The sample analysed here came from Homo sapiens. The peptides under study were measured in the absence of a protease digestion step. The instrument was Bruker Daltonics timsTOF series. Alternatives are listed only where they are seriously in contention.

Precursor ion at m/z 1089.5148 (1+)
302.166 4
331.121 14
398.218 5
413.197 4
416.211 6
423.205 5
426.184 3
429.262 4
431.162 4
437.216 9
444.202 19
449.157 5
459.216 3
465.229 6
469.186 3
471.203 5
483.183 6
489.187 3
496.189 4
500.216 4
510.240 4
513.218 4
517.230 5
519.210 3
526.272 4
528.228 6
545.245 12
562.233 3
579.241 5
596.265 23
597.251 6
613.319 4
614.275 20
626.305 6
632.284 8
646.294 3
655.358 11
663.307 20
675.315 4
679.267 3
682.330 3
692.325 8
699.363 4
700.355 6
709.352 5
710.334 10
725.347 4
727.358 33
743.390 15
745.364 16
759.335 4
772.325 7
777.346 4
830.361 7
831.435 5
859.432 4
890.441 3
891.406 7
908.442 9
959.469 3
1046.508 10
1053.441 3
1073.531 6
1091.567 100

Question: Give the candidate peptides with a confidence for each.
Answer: NSEITSLYY (prob. 0.90)

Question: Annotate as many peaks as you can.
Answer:
m/z 646.294: y5
m/z 331.121: b3
m/z 444.202: b4
m/z 545.245: b5
m/z 632.284: b6
m/z 745.364: b7
m/z 908.442: b8
m/z 426.184: b4-H2O
m/z 528.228: b5-NH3
m/z 614.275: b6-H2O
m/z 727.358: b7-H2O
m/z 891.406: b8-NH3
m/z 416.211: a4
m/z 302.166: internal ITS
m/z 465.229: internal TSLY

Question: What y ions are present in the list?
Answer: y5.

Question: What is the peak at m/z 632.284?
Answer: m/z 632.284 is labelled b6, which refers to the first 6 residues (NSEITS), charge 1+.